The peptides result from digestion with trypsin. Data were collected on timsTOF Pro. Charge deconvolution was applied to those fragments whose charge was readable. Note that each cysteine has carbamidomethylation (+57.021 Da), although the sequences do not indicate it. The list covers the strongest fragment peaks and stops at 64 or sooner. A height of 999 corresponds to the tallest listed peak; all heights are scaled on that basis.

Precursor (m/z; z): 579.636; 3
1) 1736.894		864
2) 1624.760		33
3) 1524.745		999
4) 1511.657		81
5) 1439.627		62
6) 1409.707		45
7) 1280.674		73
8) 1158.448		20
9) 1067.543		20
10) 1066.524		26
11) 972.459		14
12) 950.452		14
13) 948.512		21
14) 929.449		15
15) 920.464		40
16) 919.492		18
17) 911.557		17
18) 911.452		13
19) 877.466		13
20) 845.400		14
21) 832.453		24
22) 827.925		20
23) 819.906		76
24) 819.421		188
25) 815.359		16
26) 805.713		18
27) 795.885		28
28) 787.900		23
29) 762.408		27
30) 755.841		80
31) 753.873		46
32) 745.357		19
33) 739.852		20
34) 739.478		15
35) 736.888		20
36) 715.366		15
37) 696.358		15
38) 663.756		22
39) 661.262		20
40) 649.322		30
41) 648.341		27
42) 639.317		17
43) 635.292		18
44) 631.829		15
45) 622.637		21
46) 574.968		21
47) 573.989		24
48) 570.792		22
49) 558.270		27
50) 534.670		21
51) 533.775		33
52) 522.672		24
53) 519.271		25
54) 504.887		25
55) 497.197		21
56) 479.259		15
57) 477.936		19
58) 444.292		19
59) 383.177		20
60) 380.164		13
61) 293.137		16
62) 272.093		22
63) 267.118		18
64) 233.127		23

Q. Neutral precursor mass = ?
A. Neutral mass: 1735.886 Da; formula: (m/z − 1.00728) × 3.

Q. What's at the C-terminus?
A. It is lysine (K).

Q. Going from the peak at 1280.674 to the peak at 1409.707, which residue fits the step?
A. The gap comes to 129.033. The residue that fits is glutamate (E), residue mass 129.043.

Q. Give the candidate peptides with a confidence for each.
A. VIDEK[hydroxyisobutyryl]FSALEEKDK
Estimated probability: 0.90

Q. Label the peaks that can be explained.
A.
| m/z | ion |
|---|---|
| 519.271 | y4 |
| 832.453 | y7 |
| 1066.524 | y9 |
| 533.775 | y9 2+ |
| 1280.674 | y10 |
| 1409.707 | y11 |
| 1524.745 | y12 |
| 819.421 | y13 2+ |
| 795.885 | b13 2+ |
| 631.829 | y10-H2O 2+ |
| 696.358 | y11-H2O 2+ |
| 753.873 | y12-H2O 2+ |
| 1736.894 | precursor |

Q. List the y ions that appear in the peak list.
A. y4, y7, y9, y10, y11, y12 and y13.

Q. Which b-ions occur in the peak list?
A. b13.

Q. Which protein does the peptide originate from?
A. Myomegalin (Pde4dip, Q80YT7), residues 491 to 504.